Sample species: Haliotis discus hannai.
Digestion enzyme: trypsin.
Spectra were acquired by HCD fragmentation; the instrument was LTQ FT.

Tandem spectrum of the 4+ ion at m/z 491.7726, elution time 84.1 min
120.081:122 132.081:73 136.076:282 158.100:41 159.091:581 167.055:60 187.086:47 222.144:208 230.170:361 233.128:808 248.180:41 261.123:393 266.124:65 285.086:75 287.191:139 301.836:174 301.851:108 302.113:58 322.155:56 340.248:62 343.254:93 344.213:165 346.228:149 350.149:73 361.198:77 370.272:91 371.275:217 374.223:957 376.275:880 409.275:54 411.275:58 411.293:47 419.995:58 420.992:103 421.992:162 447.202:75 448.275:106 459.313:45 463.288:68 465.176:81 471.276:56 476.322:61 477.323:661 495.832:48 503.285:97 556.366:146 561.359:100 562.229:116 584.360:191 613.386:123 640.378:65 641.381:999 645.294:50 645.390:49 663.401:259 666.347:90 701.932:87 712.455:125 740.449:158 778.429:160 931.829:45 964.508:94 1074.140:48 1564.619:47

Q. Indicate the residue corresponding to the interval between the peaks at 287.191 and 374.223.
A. A residue mass of 87.032, that of serine (S), matches the observed gap of 87.032.

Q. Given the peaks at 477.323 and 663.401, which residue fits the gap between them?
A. Observed difference: 186.078. Matching residue: tryptophan (W). Residue mass: 186.079.

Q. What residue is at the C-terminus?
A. Lysine, i.e. K.

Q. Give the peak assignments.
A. 136.076 imm. Y | 159.091 imm. W | 230.170 tag ion | 233.128 internal PY-CO | 261.123 internal PY | 287.191 b1 | 302.113 internal WD | 322.155 internal YW-CO | 346.228 a2 | 350.149 internal YW | 374.223 b2 | 376.275 y1 | 447.202 internal PYW | 459.313 y2-H2O | 465.176 internal YWD | 471.276 b3 | 477.323 y2 | 556.366 a4 | 562.229 internal PYWD | 584.360 b4 | 613.386 a5 | 641.381 b5 | 645.390 y3-H2O | 663.401 y3 | 712.455 a6 | 740.449 b6 | 778.429 y4 | 964.508 y5

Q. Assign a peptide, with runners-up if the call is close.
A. (tmt)-GSPIGVPYWDWTK(tmt) (firm, 99%)

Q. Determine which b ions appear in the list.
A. b1, b2, b3, b4, b5 and b6.

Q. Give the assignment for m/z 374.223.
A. You are looking at b2 at m/z 374.223, which corresponds to the first 2 residues (GS), charge 1+.

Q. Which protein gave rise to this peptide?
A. Hemocyanin type 1 (A0A7R6RYX0), residues 523 to 535.